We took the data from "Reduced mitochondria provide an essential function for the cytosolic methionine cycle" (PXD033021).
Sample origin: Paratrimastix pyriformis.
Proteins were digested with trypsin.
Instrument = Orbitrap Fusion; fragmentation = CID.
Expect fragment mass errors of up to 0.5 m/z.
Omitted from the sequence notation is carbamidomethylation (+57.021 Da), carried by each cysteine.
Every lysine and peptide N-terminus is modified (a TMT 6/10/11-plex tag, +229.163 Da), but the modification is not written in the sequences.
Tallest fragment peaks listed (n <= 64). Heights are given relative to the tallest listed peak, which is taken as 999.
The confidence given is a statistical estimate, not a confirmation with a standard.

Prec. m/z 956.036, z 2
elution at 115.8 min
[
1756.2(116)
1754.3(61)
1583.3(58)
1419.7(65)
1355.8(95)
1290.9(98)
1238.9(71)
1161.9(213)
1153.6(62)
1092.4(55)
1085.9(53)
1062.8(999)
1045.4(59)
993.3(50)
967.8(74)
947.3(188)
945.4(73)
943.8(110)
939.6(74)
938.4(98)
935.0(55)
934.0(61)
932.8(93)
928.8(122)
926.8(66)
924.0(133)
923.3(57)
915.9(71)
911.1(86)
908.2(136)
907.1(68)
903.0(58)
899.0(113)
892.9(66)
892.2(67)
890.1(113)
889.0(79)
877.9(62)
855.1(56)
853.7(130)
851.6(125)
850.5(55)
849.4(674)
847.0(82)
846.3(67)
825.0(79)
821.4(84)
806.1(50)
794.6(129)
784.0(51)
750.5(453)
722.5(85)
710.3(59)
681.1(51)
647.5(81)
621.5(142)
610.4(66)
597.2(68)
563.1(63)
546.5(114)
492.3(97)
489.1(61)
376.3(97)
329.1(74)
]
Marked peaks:
- 376.3: y1 +K
- 546.5: y3 +GL
- 647.5: y4 +T
- 794.6: y5 +F
- 851.6: y6 +G
- 1062.8: y8 +PN
- 1161.9: y9 +V
- 1290.9: y10 +E
- 1419.7: y11 +E
- 329.1: b1 +V
- 492.3: b2 +Y
- 621.5: b3 +E
- 750.5: b4 +E
- 849.4: b5 +V
- 928.8: b6-H2O
- 722.5: a4
- 821.4: a5
- 947.3: precursor-H2O^2
- 850.5: b5+i
Best match: VYEEVPNGFTGLK (0.99)
PTMs: only the fixed ones; Molecular formula: C83[13C]8H141N17[15N]2O25; Theoretical neutral mass: 1910.0555 Da; Bond coverage: 10 of 12; Protein's organism: Paratrimastix pyriformis; Observed mass: 1910.057 Da